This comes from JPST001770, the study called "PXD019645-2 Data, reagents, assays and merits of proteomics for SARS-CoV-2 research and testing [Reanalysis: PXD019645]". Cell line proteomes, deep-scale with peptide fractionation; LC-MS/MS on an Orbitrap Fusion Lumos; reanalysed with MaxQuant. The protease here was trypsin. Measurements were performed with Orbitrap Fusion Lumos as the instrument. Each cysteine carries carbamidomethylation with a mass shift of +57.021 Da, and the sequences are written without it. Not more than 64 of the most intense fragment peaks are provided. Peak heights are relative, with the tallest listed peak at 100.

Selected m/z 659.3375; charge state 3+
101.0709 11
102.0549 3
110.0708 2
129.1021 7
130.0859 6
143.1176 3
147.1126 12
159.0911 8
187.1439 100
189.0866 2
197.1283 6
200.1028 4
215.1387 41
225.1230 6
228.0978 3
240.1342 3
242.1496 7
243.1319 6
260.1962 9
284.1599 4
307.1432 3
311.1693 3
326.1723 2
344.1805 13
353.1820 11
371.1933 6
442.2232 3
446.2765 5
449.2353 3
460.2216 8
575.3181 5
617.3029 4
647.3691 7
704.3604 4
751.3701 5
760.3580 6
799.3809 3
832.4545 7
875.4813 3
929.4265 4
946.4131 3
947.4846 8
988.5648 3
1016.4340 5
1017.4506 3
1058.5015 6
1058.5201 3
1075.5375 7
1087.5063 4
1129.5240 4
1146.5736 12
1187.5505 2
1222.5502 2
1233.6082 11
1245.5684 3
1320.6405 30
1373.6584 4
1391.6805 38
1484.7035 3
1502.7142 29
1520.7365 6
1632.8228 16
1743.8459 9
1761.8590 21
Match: TLELQASSAQDKEEWIK, very strong, 99%
Elemental formula: C86H138N22O31
Calculated mass: 1974.9898 Da
Explained intensity: 82%
Neutral mass: 1974.991 Da
Marked peaks: a(2) (187.14); b(2) (215.14); y(12) (1391.68); y(11) (1320.64); y(13)-NH3 (1502.71); y(15) (1761.86); y(14) (1632.82); b(3) (344.18); y(9) (1146.57); y(1) (147.11); immonium Q (101.07); internal ELQ-H2O (353.18); y(10) (1233.61); y(15)-H2O (1743.85); y(2) (260.20); immonium W (159.09); y(7) (947.48); y(1)-H2O (129.10); internal LQ (242.15); y(8) (1075.54); y(6) (832.45); b(2)-H2O (197.13); y(1)-NH3 (130.09); internal LE-H2O (225.12); internal LE (243.13); internal ELQ (371.19); y(4) (575.32); y(13)-H2O++ (751.37); y(3) (446.28); y(12)-H2O (1373.66); internal QA (200.10); y(10)++ (617.30); y(5) (704.36); immonium E (102.05); y(8)-NH3 (1058.52); b(3)-H2O (326.17)